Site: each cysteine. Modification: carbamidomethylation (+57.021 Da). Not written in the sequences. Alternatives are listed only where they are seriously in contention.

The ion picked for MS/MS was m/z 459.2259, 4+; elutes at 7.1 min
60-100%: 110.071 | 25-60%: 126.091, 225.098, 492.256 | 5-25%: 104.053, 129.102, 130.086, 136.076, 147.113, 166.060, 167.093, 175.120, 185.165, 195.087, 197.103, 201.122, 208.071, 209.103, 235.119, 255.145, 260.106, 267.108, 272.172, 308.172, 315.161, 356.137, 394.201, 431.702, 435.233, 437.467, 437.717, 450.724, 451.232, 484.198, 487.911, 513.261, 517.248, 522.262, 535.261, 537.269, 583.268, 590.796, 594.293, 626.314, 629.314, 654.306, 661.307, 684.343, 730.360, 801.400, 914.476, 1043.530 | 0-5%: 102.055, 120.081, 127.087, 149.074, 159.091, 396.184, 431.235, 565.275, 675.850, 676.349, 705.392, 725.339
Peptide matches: {"SHMQVAHELATHGYPR": 0.99}
PTMs: none; Molecular formula: C79H120N26O23S; Calculated monoisotopic mass: 1832.8740 Da; Explained intensity: 74%; Bond coverage: 15 of 15; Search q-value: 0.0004; Source protein: 5-methyltetrahydropteroyltriglutamate--homocysteine methyltransferase (metE, Q93J59)
Ion assignments:
175.120 → y1
272.172 → y2
435.233 → y3
492.256 → y4
629.314 → y5
315.161 → y5^2+
730.360 → y6
801.400 → y7
914.476 → y8
1043.530 → y9
522.262 → y9^2+
590.796 → y10^2+
394.201 → y10^3+
626.314 → y11^2+
675.850 → y12^2+
537.269 → y14^3+
437.467 → y15^4+
225.098 → b2
356.137 → b3
484.198 → b4
583.268 → b5
654.306 → b6
396.184 → b7^2+
517.248 → b9^2+
255.145 → y2-NH3
513.261 → y9-H2O^2+
197.103 → a2
167.093 → HG-CO internal
195.087 → HG internal
209.103 → AH internal
260.106 → MQ internal
267.108 → HE internal
308.172 → VAH internal
451.232 → AHEL internal
102.055 → imm(E)
104.053 → imm(M)
110.071 → imm(H)
136.076 → imm(Y)
437.717 → y15^4+ M+1
676.349 → y12^2+ M+1

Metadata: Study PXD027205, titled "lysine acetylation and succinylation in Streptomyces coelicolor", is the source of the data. The sample was prepared from Streptomyces coelicolor. The study maps lysine acetylation and succinylation in Streptomyces coelicolor and tests how deleting the sirtuin-type deacylases CobB1 and CobB2 changes them. Wild type was profiled for the acetylome, and wild type, ∆SccobB1 and ∆SccobB2 were quantified in three biological replicates after antibody enrichment of acetylated or succinylated peptides. The sample: strain: M145; material: mycelium cells; medium: TSB with 50 mM glucose; time: log phase, 2 days. The enzyme used for digestion was trypsin. Acquired on Q Exactive HF-X with HCD.